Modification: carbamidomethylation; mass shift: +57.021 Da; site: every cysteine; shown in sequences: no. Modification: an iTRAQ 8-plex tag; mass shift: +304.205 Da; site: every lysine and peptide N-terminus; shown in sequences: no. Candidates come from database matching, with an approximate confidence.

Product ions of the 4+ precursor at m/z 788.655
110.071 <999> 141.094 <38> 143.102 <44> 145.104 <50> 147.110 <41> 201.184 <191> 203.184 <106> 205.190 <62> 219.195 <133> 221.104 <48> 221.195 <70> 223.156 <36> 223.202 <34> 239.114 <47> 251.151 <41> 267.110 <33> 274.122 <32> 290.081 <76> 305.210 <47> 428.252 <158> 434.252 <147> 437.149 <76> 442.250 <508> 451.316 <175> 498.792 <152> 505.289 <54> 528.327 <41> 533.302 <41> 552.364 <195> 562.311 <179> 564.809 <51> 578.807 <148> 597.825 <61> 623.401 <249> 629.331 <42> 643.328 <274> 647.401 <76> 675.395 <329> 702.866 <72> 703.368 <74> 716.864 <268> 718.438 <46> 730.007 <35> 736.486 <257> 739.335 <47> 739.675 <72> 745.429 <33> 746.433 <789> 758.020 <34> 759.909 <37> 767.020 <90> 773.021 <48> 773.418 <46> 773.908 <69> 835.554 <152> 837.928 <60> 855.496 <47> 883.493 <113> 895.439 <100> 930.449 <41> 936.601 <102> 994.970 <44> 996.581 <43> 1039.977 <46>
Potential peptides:
* EAGLAHLCEFIEDCEHTVLATK (very strong)
Elemental formula: C123[13C]14H219N35[15N]2O43S2; Share of listed intensity explained: 78%; Backbone bonds with an ion: 19 of 21; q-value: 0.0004; Measured neutral mass: 3150.591 Da; Residues the ladder does not order: I11-E12, C14-E15
Peaks accounted for:
mz,ion
110.07,H immonium
746.43,b5
442.25,b6++
675.40,b4
643.33,b9++
716.86,b10++
736.49,y4
623.40,y3
552.36,y2
562.31,b3
451.32,y1
835.55,y5
498.79,b7++
578.81,b8++
434.25,b1
883.49,b6
936.60,y6
895.44,b13++
437.15,internal CEF
290.08,internal CE
647.40,a4
739.68,b16+++ 13C
837.93,b12++
505.29,b2
773.02,b17+++
221.10,internal HT-H2O
855.50,a6
739.34,b16+++
239.11,internal HT
305.21,whole tag
1039.98,b15++
718.44,a5
996.58,b7
251.15,internal HL
528.33,y7-H2O++
223.16,internal HL-CO
267.11,internal EH
274.12,internal LC

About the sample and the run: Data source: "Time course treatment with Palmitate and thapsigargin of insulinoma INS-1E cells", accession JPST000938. Sample origin: Rattus rattus. Sample details: material: INS-1E insulinoma cells; strain: INS-1E. The protein sample was treated with trypsin for digestion. Mass spectrometer LTQ Orbitrap Velos, fragmentation HCD.